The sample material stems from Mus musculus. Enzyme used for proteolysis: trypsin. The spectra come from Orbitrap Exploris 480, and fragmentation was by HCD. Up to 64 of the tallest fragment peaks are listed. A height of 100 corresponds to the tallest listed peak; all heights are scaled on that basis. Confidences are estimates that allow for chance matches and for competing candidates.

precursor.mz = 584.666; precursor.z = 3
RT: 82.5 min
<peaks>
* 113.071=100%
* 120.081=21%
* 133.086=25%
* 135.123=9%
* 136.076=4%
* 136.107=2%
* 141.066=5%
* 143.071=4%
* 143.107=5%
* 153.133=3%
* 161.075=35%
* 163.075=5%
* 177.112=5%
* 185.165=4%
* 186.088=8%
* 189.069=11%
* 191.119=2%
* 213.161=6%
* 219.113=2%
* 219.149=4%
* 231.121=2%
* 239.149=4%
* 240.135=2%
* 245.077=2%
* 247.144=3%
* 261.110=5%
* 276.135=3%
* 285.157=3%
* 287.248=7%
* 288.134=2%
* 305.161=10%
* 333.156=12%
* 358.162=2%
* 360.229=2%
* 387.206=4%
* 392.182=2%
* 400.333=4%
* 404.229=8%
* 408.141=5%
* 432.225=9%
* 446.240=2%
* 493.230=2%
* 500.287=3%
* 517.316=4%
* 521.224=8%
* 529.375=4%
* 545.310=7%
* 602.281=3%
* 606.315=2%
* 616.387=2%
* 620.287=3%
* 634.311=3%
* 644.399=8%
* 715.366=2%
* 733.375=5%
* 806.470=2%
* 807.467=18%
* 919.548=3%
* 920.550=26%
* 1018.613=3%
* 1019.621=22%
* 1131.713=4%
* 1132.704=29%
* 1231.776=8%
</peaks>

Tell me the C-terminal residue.
Lysine, K.

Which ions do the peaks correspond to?
imm(F) at 120.081, y1-H2O at 135.123, imm(Y) at 136.076, y1-NH3 at 136.107, y1 at 153.133, a2 at 161.075, internal-VL-CO at 185.165, internal-GGA at 186.088, b2 at 189.069, internal-AF-CO at 191.119, internal-VL at 213.161, internal-AF at 219.113, internal-FV-CO at 219.149, internal-DE at 245.077, internal-FV at 247.144, internal-GAF at 276.135, y2 at 287.248, internal-GGAF at 333.156, internal-DEI at 358.162, internal-FVL at 360.229, internal-LYD at 392.182, y3 at 400.333, internal-YDE at 408.141, b6 at 521.224, y4 at 529.375, b7-H2O at 602.281, y10++ at 616.387, b7 at 620.287, y5 at 644.399, b8-H2O at 715.366, b8 at 733.375, y6 at 807.467, y7 at 920.550, y8 at 1019.621, y9 at 1132.704, y10 at 1231.776

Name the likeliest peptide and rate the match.
GMGGAFVLVLYDEIK[+6.0201]K[+6.0201]
Assignment confidence: 99%